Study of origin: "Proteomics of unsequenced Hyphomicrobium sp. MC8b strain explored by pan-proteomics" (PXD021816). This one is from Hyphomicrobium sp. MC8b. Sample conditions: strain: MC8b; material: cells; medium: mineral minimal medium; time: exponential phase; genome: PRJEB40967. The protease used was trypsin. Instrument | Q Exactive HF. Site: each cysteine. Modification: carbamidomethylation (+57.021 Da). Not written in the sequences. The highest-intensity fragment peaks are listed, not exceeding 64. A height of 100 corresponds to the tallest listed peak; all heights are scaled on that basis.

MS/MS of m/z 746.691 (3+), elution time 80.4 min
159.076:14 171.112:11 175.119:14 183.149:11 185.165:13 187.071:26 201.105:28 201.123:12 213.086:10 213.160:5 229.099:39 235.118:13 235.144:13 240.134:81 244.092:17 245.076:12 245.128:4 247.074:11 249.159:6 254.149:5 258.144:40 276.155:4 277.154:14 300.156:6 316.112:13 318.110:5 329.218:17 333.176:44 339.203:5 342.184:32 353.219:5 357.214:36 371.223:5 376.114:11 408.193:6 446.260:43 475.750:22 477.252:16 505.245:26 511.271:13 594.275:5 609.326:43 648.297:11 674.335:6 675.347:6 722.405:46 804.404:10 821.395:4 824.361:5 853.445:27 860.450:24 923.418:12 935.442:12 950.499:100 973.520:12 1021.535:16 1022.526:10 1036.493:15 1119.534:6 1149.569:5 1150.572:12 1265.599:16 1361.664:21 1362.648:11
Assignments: y2 +EK (276.155); y3 +G (333.176); y4 +I (446.260); y5 +Y (609.326); y6 +L (722.405); y7 +M (853.445); y8 +P (950.499); y8++ (475.750); y9 +A (1021.535); y9++ (511.271); y10 +E (1150.572); y11 +D (1265.599); b2 +GT (159.076); b3 +V (258.144); b4 +V (357.214); b3-H2O (240.134); b4-H2O (339.203); a4 (329.218); parent++ (1119.534); internal IG (171.112); internal VI-CO (185.165); internal GE (187.071); internal PM-CO (201.105); internal TV (201.123); internal VI (213.160); internal PM (229.099); internal GEG (244.092); internal DE (245.076); internal MD (247.074); internal LY-CO (249.159); internal LY (277.154); internal IGE (300.156); internal EGE (316.112); internal GEM (318.110); internal PML (342.184); internal EMD (376.114); internal MLY (408.193); internal PMLY (505.245); internal PMLYIG (675.347)
Proposed peptide: GTVVIGEGEMDEAPMLYIGEK, 0.99
Modifications: none
Molecular formula: C97H156N22O34S2
Calculated mass: 2237.0596 Da
Explained intensity: 77%
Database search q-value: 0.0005
Observed mass: 2237.051 Da
Stretches of unproven order: G1-T2, I5-M10, E20-K21